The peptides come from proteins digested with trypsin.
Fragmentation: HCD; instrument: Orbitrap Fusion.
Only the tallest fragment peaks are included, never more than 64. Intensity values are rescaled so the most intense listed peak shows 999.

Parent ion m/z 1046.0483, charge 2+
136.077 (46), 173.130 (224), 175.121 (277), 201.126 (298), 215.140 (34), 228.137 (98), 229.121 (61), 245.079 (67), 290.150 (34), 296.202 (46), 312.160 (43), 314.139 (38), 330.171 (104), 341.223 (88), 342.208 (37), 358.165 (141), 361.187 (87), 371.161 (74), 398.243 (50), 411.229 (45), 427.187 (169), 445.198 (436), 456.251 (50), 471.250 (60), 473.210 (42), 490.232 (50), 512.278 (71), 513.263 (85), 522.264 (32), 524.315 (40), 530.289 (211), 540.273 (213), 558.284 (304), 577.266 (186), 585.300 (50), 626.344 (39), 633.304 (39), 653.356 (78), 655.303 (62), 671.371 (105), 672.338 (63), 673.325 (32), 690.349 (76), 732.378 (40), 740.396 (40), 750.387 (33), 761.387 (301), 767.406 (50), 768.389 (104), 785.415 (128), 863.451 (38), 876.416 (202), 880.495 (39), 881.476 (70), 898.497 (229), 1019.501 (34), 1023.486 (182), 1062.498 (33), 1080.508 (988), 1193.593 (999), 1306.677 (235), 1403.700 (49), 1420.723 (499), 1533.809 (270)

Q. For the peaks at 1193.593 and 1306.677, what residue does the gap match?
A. The match is leucine or isoleucine (L/I): gap 113.084, residue mass 113.084.

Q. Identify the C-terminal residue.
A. R, arginine.

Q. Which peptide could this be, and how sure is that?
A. SLEDIINILGFDALSEADR
Estimated probability: 99%

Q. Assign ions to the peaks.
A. {"a2": 173.130, "y1": 175.121, "b2": 201.126, "internal IN": 228.137, "internal DI": 229.121, "internal ED": 245.079, "y2": 290.150, "b3-H2O": 312.160, "b3": 330.171, "internal IIN": 341.223, "internal DII": 342.208, "internal LED": 358.165, "y3": 361.187, "internal NILG": 398.243, "b4-H2O": 427.187, "b4": 445.198, "internal DIIN": 456.251, "internal LEDI": 471.250, "y4": 490.232, "a5": 530.289, "b5-H2O": 540.273, "b5": 558.284, "y5": 577.266, "b6-H2O": 653.356, "b6": 671.371, "y6-H2O": 672.338, "y6-NH3": 673.325, "y6": 690.349, "y7": 761.387, "y14 2+": 767.406, "b7-NH3": 768.389, "b7": 785.415, "y8": 876.416, "b8-H2O": 880.495, "b8-NH3": 881.476, "b8": 898.497, "y9": 1023.486, "y10-H2O": 1062.498, "y10": 1080.508, "y11": 1193.593, "y12": 1306.677, "y13-NH3": 1403.700, "y13": 1420.723, "y14": 1533.809}

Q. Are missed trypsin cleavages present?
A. None were missed.

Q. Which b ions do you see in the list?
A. b2, b3, b4, b5, b6, b7 and b8.